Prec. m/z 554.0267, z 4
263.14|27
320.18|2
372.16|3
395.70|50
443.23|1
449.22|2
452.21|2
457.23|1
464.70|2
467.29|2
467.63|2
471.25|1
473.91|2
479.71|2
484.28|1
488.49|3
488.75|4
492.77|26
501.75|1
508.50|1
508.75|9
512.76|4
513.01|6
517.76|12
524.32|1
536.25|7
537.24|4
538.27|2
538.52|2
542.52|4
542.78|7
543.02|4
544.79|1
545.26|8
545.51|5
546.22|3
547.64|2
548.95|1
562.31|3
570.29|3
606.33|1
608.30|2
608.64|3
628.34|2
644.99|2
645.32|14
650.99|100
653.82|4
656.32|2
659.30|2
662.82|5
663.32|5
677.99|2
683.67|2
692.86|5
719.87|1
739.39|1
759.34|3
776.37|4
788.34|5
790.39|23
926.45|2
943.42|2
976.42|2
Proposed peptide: TGKLTDGSKFDSSLDRNQPF, probable, 90%
Mods: none
Mass error: +0.8 ppm
Share of listed intensity explained: 39%
Source protein: peptidylprolyl isomerase (CHLRE_11g479050v5, A8J746)
Location: 61-80
Precursor neutral mass: 2212.078 Da
Order taken from the database: T1-S12, D15-R16, P19-F20
Fragment assignments: b18^3 = 650.99 | y2 = 263.14 | b13^2+i = 663.32 | b13^2 = 662.82 | y6 = 776.37 | y8^2 = 488.75 | b13-H2O^2 = 653.82 | b17^3+i = 608.64 | b16^3 = 570.29 | y6-NH3 = 759.34 | b17^3 = 608.30 | b7-NH3 = 656.32 | b5-NH3 = 484.28

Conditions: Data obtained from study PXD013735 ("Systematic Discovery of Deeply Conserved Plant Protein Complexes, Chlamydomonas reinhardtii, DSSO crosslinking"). Organism(s): Chlamydomonas reinhardtii. Recorded for this sample: run type: fraction series; strain: UTEX 90; material: whole-cell native extract; treatment: DSSO crosslinking (0.5 mM, 1 hour); extract: size exclusion chromatography fraction of native extract; fraction: SEC fraction 14. Digestion: chymotrypsin. Setup: Orbitrap Fusion Lumos, CID.